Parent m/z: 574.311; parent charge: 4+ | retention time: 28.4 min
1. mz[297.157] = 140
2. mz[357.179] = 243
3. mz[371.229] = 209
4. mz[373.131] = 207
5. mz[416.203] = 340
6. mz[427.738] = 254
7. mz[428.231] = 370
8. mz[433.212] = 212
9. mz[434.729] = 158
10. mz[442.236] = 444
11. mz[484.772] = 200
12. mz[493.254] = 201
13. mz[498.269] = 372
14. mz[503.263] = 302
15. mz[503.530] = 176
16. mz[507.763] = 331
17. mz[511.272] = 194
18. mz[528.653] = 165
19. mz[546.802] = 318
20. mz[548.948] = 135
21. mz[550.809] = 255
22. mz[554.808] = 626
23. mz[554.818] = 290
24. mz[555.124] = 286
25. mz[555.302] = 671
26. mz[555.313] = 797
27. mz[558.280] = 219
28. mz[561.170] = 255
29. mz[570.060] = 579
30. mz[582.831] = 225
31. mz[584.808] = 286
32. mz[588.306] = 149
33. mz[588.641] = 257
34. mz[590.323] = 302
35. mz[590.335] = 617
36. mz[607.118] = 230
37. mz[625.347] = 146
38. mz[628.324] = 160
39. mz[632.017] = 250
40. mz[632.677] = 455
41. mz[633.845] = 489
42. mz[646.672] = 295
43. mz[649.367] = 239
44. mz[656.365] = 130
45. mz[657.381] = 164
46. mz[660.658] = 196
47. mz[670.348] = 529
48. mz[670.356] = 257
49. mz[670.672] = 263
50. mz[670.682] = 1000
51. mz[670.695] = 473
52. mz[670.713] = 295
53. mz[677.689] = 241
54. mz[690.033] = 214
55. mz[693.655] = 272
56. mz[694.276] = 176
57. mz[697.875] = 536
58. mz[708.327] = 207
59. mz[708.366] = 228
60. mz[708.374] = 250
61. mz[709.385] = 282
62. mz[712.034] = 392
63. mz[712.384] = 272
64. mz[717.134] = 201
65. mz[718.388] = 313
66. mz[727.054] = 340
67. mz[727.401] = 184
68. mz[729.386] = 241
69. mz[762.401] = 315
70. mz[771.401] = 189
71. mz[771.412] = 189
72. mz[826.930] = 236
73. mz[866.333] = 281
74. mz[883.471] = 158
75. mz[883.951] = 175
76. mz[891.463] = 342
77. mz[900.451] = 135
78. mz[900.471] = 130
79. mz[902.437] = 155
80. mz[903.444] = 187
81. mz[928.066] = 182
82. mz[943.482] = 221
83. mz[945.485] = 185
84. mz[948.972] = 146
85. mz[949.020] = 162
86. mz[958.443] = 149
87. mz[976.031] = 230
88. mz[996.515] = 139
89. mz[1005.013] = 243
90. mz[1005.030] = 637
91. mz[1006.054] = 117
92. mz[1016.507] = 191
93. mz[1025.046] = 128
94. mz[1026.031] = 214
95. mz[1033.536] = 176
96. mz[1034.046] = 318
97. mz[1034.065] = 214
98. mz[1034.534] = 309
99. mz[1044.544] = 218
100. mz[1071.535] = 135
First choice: KPREDGAQLLASQEKELDLGP
Match confidence: 90%
PTMs: none
Theoretical neutral mass: 2293.1914 Da
Backbone bonds with an ion: 9 of 20
Protein match: Large ribosomal subunit protein mL65 (Mrps30, Q9D0G0)
Species: Mus musculus
Precursor neutral mass: 2293.215 Da
Order taken from the database: K1-L9, K15-L17, L19-G20
Annotation: 670.682 -> b18+++ iso1; 554.808 -> b10++; 570.060 -> precursor-NH3++++; 697.875 -> b13++; 670.348 -> b18+++; 633.845 -> b12++; 498.269 -> b9++; 727.054 -> b20+++; 762.401 -> b14++; 590.323 -> b11++; 632.017 -> b17+++; 1005.013 -> b18++; 558.280 -> y10++; 1026.031 -> y19-H2O++; 433.212 -> b8-NH3++; 371.229 -> int KEL; 771.412 -> y7; 883.951 -> y17-NH3++; 996.515 -> b18-NH3++; 900.471 -> y8

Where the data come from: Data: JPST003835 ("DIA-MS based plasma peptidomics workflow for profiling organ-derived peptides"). The sample comes from Mus musculus. No protease was used to prepare these peptides. Instrument for these spectra: timsTOF HT.